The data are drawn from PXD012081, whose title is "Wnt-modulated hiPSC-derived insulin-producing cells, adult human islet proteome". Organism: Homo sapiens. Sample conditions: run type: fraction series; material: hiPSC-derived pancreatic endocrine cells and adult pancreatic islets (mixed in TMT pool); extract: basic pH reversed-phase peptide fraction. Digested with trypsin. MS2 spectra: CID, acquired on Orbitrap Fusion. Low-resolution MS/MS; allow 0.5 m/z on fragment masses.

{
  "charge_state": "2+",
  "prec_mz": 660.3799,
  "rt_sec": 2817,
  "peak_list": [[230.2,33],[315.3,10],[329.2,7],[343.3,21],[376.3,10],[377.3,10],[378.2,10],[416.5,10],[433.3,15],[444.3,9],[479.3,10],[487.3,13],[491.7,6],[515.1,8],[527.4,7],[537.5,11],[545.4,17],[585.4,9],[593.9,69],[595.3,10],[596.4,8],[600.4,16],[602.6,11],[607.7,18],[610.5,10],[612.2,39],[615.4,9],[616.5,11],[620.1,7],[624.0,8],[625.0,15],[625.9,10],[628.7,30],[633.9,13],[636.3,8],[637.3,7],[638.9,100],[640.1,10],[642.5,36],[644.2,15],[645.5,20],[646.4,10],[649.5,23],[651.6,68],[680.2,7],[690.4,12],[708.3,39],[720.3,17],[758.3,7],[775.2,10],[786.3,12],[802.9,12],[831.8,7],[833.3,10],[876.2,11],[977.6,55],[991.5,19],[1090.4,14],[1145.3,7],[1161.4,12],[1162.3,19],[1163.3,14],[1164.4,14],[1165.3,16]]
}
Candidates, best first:
1) (tmt)-ITTYPPGSVR (99%)
Modifications: a TMT 6/10/11-plex tag on the N-terminus
Molecular formula: C57[13C]4H99N14[15N]O17
Error: +0.3 ppm
Cleavages seen: 4 of 9
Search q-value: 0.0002
Protein: E3 ubiquitin-protein ligase MYCBP2 (MYCBP2, O75592)
Protein positions: 926-935
Order not fixed by the main ion series: P5-R10
Annotation: a1 = 315.3 | b1 = 343.3 | a2 = 416.5 | b2 = 444.3 | b3-H2O = 527.4 | b3 = 545.4 | y6-NH3 = 595.3 | y6 = 612.2 | parent-H2O++ = 651.6 | b4-H2O = 690.4 | b4 = 708.3 | y7-NH3 = 758.3 | y9 = 977.6